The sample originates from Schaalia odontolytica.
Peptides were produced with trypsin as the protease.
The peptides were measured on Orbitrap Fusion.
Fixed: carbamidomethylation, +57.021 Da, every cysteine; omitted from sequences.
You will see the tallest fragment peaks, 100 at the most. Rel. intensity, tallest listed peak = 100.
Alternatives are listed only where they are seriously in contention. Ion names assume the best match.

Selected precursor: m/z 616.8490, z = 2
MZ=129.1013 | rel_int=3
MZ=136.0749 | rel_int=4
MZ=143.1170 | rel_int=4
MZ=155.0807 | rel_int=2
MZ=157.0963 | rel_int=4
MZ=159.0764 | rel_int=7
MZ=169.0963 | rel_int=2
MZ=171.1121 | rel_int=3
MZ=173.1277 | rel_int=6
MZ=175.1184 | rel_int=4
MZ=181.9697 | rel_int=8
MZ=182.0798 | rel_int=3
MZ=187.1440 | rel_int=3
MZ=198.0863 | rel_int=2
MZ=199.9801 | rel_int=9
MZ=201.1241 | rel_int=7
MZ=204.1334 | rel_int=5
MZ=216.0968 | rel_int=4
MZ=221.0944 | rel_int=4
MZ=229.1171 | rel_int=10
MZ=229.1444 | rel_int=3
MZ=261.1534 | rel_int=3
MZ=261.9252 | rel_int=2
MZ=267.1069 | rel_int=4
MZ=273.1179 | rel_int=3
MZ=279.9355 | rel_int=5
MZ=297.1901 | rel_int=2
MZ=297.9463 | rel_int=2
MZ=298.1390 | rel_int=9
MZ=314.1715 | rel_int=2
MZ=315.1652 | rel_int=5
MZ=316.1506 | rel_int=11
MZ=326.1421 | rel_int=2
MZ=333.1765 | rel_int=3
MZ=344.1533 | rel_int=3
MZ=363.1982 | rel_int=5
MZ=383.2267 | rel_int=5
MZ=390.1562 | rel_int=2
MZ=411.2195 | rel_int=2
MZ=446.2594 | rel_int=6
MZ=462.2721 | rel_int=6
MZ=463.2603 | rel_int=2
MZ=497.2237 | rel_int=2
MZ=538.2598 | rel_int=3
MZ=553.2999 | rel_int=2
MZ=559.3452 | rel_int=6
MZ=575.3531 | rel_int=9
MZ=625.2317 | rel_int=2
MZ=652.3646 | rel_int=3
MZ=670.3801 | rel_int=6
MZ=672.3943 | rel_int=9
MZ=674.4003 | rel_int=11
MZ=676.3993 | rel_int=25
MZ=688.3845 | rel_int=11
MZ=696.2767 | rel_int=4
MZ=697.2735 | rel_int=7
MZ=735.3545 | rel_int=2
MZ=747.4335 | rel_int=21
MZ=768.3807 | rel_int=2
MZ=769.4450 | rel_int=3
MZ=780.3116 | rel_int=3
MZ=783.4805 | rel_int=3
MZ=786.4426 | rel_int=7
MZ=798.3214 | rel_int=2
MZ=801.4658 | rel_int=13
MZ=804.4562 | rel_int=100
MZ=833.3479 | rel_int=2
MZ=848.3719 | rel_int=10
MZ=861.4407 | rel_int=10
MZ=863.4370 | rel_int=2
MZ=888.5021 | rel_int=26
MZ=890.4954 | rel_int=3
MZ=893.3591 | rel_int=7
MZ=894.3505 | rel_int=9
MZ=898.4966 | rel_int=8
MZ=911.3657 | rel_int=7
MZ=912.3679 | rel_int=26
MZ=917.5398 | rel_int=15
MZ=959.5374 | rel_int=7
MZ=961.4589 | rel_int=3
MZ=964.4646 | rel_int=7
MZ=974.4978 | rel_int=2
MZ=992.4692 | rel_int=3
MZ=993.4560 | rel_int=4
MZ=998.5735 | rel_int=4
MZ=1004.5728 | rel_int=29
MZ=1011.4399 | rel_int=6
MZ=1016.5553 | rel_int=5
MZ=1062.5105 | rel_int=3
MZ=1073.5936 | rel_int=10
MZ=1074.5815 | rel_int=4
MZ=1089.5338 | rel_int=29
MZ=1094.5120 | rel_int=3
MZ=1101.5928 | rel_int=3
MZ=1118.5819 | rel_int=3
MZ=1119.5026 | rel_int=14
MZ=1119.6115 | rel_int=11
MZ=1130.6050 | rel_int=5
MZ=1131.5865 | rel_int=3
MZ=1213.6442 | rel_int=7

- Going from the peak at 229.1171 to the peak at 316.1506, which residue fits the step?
  The spacing comes out at 87.0335. That corresponds to serine (S), residue mass 87.0320.

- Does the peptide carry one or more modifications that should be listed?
  The answer is no.

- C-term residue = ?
  Arginine (R).

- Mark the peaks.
  y1 175.12, y3 363.20, y4 462.27, y5 575.35, y6 676.40, y7 747.43, y8 804.46, y9 917.54, y10 1004.57, y11 1119.61, b2 229.12, b3 316.15, y8-H2O 786.44, y11-H2O 1101.59, b3-H2O 298.14, b4-H2O 411.22, a2 201.12

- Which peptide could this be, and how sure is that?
  LDSLGATLVTSR
Probability: 0.99

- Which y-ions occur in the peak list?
  y1, y3, y4, y5, y6, y7, y8, y9, y10 and y11.

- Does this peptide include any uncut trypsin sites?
  Missed cleavages: none.

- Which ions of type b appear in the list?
  b2 and b3.

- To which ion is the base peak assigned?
  The identity of the m/z 804.4562 peak is y8: the last 8 residues (GATLVTSR), charge 1+.